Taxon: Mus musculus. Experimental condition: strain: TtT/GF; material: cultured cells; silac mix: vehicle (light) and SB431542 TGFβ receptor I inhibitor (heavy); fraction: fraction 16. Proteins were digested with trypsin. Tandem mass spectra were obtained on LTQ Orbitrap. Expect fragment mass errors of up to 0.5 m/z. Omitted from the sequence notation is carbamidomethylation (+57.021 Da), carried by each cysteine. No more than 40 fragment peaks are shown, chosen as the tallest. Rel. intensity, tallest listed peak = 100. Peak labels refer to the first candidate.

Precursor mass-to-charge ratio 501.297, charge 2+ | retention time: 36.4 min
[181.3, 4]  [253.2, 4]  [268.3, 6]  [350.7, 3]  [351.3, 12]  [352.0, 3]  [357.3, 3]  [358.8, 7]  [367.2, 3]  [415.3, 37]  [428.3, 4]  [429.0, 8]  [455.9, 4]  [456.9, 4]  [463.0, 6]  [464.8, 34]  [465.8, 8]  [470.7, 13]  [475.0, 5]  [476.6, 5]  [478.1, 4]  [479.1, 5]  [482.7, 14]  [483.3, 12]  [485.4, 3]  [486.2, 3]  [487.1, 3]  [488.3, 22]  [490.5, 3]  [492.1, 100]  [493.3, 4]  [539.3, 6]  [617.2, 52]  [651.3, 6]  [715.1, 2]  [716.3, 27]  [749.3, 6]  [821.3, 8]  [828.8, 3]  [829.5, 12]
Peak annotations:
mz,ion
268.3,b3-H2O
351.3,y3
358.8,y6^2+
367.2,b4-H2O
415.3,y7^2+
488.3,y4
492.1,prec-H2O^2+
617.2,y5
651.3,b6
716.3,y6
821.3,b8
829.5,y7
Assignment: ATLVEHGIR[Label:13C(6)]
P(correct): 99%
Also possible: none found
Molecular formula: C37[13C]6H74N14O13
Calculated mass: 1000.5761 Da
Backbone bonds with an ion: 6 of 8
Protein: Acetyl-CoA carboxylase 1 (Acaca, Q5SWU9)
Order not shown by the fragments: A1-T2, G7-I8